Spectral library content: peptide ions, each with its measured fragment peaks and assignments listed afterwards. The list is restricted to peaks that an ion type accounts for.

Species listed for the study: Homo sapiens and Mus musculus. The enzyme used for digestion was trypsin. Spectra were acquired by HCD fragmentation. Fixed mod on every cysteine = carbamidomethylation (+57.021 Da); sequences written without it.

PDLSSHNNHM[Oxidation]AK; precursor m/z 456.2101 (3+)
110.071 999 imm H
129.102 769 y(1)-H2O+
130.086 334 y(1)-NH3+
147.113 547 y(1)+
185.092 631 a(2)+
201.123 695 y(2)-NH3+
213.087 786 b(2)+
218.150 286 y(2)+
229.118 290 int(DL)
365.183 191 y(3)+
402.196 130 y(7)-CH4SO++
434.198 255 y(7)++
434.878 184 p-CH4SO+++
445.713 156 y(8)-CH4SO++
477.713 181 y(8)++
489.230 307 y(9)-CH4SO++
512.721 134 y(9)-NH3++
521.230 393 y(9)++
545.774 289 y(10)-CH4SO++
577.773 258 y(10)++
603.286 561 y(11)-CH4SO++
626.773 168 y(11)-NH3++
635.285 440 y(11)++
666.331 282 y(6)-CH4SO+
730.331 228 y(6)+
977.454 167 y(9)-CH4SO+
P(correct): 0.95